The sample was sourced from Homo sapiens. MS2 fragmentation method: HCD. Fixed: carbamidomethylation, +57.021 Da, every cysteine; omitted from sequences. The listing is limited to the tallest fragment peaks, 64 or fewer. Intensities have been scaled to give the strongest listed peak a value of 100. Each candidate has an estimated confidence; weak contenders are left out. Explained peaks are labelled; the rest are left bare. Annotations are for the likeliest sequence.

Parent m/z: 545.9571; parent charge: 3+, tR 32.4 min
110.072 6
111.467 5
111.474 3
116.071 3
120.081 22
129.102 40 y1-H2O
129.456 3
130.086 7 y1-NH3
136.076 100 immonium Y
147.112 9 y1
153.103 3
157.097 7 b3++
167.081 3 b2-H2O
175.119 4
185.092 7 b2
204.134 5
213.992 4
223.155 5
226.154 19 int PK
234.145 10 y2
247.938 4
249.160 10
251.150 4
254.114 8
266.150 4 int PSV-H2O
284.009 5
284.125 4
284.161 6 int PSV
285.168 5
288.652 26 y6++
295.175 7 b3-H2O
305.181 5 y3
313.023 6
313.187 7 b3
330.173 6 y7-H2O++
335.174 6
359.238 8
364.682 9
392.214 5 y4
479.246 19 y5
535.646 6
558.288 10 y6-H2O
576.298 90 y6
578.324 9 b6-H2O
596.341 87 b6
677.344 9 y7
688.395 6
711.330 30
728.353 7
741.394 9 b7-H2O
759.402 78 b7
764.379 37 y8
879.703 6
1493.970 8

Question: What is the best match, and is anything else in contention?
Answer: SPKPSVYLSTPSSASK (almost certain, 99%)

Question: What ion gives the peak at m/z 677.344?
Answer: Ion y7 is the peak at m/z 677.344: the last 7 residues (TPSSASK), charge 1+.

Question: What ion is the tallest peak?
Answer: The ion immonium Y gives the peak at m/z 136.076; it corresponds to the immonium ion of tyrosine.